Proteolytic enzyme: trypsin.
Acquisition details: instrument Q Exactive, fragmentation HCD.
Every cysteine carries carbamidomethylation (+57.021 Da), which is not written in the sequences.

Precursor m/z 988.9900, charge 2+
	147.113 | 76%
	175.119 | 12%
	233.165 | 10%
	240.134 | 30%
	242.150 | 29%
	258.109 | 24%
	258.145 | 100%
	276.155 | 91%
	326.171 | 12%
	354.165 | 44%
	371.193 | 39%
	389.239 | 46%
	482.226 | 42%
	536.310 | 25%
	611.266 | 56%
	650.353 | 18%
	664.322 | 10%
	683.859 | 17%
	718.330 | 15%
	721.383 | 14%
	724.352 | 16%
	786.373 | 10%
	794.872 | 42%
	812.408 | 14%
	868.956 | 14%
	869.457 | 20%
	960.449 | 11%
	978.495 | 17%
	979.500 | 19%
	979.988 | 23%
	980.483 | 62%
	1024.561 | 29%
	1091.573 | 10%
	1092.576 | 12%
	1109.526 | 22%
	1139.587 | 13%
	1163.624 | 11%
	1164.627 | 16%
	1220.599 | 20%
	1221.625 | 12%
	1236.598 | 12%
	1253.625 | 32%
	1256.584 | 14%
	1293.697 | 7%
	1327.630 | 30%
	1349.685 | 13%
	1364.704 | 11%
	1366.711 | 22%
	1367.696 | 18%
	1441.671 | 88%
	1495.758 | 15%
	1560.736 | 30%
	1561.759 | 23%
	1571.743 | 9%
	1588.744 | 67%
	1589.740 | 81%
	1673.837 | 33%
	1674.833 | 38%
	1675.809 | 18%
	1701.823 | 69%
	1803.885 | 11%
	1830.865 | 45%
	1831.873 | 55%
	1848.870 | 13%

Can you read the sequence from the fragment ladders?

The neutral mass of the precursor (m/z 988.9900, 2+) is 1975.965 Da.

y ladder from the C-terminus, baseline water + proton = 19.018:
y1 147.113: +128.095 = K
y2 276.155: +129.042 = E
y3 389.239: +113.084 = L/I
y4 536.310: +147.071 = F
y5 650.353: +114.043 = N
y6 721.383: +71.030 = A
y8 1024.561: +303.178 = possibly F + R (order not shown)
y9 1139.587: +115.026 = D
y10 1253.625: +114.038 = N
y11 1366.711: +113.086 = L/I
y12 1495.758: +129.047 = E
Beyond the last y ion, up to the whole peptide (MH+): 481.21 = a gap, left open

b series, N-terminal residue first, counted from a proton (1.007):
b? 354.165: +353.158 = a gap, left open
b? 482.226: +128.061 = Q
b? 611.266: +129.040 = E
b? 724.352: +113.086 = L/I
b? 1109.526: +385.174 = a gap, left open
b? 1256.584: +147.058 = F
b? 1327.630: +71.046 = A
b? 1441.671: +114.041 = N
b? 1588.744: +147.073 = F
b? 1701.823: +113.079 = L/I
b? 1830.865: +129.042 = E
End of the b ladder to MH+ - H2O: 128.10 = K

Between the cleavages of b 1109.526 and y 1024.561, by the precursor mass: 156.11 = R

So far the sequence reads [353.158]QELNDRFANFLEK, with masses in place of the unread parts. I and L are not distinguished.

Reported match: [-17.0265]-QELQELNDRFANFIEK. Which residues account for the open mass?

- [-17.0265]-QEL: calculated 353.159, observed 353.158
Whole peptide: calculated 1975.964 Da, measured 1975.965.

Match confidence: confident
Ion assignments:
- 147.113: y1
- 242.150: internal LQ
- 258.109: internal QE
- 258.145: y2-H2O
- 276.155: y2
- 326.171: a3
- 354.165: b3
- 371.193: internal ELQ
- 389.239: y3
- 482.226: b4
- 536.310: y4
- 611.266: b5
- 650.353: y5
- 664.322: b11²⁺
- 683.859: y11²⁺
- 721.383: y6
- 724.352: b6
- 794.872: b13²⁺
- 812.408: y13²⁺
- 868.956: y14²⁺
- 869.457: y14²⁺+i
- 979.988: p-H2O²⁺
- 980.483: p-NH3²⁺
- 1024.561: y8
- 1109.526: b9
- 1139.587: y9
- 1236.598: y10-NH3
- 1253.625: y10
- 1256.584: b10
- 1327.630: b11
- 1349.685: y11-NH3
- 1366.711: y11
- 1441.671: b12
- 1495.758: y12
- 1560.736: a13
- 1588.744: b13
- 1589.740: b13+i
- 1673.837: a14
- 1674.833: a14+i
- 1701.823: b14
- 1830.865: b15
- 1831.873: b15+i